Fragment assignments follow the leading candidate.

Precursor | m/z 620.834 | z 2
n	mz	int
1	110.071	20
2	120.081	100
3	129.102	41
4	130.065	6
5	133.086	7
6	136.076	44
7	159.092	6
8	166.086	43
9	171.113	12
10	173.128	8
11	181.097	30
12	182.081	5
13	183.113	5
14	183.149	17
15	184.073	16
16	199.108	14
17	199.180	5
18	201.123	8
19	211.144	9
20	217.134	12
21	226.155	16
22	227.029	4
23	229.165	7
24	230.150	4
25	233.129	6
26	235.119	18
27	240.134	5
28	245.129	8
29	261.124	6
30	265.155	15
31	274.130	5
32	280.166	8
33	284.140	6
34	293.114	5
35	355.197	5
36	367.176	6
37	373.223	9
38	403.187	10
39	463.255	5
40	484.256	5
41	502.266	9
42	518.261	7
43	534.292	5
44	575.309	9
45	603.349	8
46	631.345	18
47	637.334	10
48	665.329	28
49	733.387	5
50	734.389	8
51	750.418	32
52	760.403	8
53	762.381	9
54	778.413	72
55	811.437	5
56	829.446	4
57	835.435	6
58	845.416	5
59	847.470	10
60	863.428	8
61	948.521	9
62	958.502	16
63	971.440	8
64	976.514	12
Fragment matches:
  166.086 y1
  265.155 y2
  463.255 y4
  245.129 b2
  373.223 b3
  502.266 b4
  665.329 b5
  778.413 b6
  976.514 b8
  484.256 b4-H2O
  760.403 b6-H2O
  958.502 b8-H2O
  217.134 a2
  637.334 a5
  750.418 a6
  948.521 a8
  171.113 int PT-CO
  173.128 int TV-CO
  181.097 int PT-H2O
  183.113 int TV-H2O
  183.149 int IP-CO
  199.108 int PT
  201.123 int TV
  211.144 int IP
  226.155 int PK
  293.114 int EY
  355.197 int PKE
  518.261 int PKEY
  534.292 int KEYI
  631.345 int PKEYI
  120.081 imm F
  136.076 imm Y
Ranking: {"FPKEYIPTVF": 0.99}
Matched intensity: 68%; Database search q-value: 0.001; Protein: Rho-related GTP-binding protein RhoG (RHOG, P84095); Taxon: Homo sapiens; Order not fixed by the main ion series: F1-P2, P7-T8

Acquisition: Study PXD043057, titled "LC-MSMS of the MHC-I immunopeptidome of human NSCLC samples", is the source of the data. Species of origin: Homo sapiens. Experimental condition: material: lung tumor tissue; clinical group: non-small cell lung carcinoma; extract: MHC class I immunoprecipitation (W6/32), eluted peptides. Keep in mind that nobody digested this sample with a protease before measuring it. Instrument | orbitrap.